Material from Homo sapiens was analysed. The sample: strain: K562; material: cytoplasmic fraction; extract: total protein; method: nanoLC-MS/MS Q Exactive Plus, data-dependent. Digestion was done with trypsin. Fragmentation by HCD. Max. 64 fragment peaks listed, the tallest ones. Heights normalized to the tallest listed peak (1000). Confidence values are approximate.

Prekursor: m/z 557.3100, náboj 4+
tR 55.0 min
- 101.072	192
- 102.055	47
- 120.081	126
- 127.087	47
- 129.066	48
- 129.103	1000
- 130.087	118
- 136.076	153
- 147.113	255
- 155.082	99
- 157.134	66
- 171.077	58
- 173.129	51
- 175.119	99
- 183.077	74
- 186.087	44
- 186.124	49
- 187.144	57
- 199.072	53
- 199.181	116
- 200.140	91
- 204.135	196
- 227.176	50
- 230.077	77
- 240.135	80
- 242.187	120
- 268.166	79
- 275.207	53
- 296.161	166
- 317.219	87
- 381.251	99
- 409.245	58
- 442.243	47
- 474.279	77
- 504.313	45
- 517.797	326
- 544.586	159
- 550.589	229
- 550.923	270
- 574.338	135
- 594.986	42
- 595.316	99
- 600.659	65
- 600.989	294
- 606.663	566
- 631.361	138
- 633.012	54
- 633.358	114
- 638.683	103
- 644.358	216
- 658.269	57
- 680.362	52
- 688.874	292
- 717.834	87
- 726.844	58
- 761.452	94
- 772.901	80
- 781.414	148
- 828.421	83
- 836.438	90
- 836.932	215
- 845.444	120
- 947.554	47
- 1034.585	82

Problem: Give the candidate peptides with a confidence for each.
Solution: (-17.03)-QALLKQGQDNLSSVKETQKK
Certainty: 0.99

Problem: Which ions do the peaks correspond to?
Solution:
147.113 y1
275.207 y2
504.313 y4
633.358 y5
761.452 y6
947.554 y8
474.279 y8++
1034.585 y9
517.797 y9++
574.338 y10++
631.361 y11++
688.874 y12++
781.414 y14++
845.444 y15++
606.663 y16+++
644.358 y17+++
183.077 b2
296.161 b3
409.245 b4
129.103 y1-H2O
130.087 y1-NH3
680.362 y12-NH3++
772.901 y14-NH3++
836.438 y15-H2O++
836.932 y15-NH3++
155.082 a2
268.166 a3
381.251 a4
186.087 int(QG)
199.181 int(LL-CO)
227.176 int(LL)
230.077 int(DN)
242.187 int(LK)
442.243 int(KQGQ)
101.072 immonium Q
102.055 immonium E

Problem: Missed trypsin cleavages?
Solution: 3 left uncut: after K5, K15 and K19.